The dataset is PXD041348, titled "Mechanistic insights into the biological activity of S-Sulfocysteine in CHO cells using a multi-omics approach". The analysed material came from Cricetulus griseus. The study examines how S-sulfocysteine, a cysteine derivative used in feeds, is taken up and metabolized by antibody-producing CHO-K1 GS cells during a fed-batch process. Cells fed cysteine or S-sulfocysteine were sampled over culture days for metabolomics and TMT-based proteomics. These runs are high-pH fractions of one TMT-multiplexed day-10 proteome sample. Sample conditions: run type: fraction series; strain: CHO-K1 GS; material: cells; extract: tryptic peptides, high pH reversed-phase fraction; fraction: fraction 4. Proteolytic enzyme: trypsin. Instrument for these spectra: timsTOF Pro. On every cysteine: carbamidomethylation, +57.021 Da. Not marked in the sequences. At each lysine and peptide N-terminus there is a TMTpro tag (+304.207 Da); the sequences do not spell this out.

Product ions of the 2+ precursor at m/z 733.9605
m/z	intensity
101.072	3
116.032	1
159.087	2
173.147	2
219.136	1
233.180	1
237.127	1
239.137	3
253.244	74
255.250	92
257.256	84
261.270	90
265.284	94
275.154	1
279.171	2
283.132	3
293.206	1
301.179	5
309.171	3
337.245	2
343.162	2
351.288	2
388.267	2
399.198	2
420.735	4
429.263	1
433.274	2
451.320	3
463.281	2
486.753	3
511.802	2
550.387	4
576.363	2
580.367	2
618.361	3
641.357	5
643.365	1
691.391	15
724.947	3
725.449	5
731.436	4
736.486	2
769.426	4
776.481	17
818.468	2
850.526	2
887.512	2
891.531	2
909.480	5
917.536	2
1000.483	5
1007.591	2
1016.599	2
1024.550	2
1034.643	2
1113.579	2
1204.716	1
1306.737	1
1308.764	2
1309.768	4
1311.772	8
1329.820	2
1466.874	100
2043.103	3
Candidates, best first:
- QALNSVVK - 90%
PTMs: only the fixed ones | Calculated mass: 1465.9114 Da | Error: -3.3 ppm | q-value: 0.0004 | Precursor neutral mass: 1465.906 Da | Order not fixed by the main ion series: A2-L3
Annotated peaks: 101.072 -> immonium Q; 433.274 -> b1; 451.320 -> y1; 550.387 -> y2; 724.947 -> parent-18^2+; 725.449 -> parent-17^2+; 731.436 -> b4; 736.486 -> y4; 818.468 -> b5; 850.526 -> y5; 917.536 -> b6; 1016.599 -> b7; 1034.643 -> y7